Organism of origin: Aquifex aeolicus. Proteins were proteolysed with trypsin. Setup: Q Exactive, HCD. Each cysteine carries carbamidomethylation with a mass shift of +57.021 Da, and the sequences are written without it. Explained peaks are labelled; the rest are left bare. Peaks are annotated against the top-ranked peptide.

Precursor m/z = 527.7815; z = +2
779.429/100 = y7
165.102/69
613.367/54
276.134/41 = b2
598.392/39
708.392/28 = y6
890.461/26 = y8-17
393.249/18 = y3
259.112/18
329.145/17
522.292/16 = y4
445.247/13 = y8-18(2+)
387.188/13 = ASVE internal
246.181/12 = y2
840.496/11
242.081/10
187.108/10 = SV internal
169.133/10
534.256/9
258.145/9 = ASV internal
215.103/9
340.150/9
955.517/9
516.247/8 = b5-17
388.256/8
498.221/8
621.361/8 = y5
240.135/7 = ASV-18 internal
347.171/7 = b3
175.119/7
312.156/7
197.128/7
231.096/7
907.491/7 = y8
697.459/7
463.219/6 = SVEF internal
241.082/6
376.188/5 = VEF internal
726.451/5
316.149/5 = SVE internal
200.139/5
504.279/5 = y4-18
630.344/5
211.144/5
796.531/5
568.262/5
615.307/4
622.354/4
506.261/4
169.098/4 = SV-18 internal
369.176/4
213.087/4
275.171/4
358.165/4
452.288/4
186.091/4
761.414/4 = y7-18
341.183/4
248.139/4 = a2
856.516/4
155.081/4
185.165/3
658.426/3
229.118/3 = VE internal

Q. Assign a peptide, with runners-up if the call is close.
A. FQASVEFVK
Probability correct: 99%

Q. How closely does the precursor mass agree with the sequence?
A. The m/z calculates to 527.7820, so the error is -1.0 ppm.

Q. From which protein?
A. Putative carboxymethylenebutenolidase (aq_1997, O67802), residues 94 to 102.

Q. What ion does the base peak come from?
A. The peak at m/z 779.429 is y7: the last 7 residues (ASVEFVK), charge 1+.

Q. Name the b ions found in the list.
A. b2 and b3.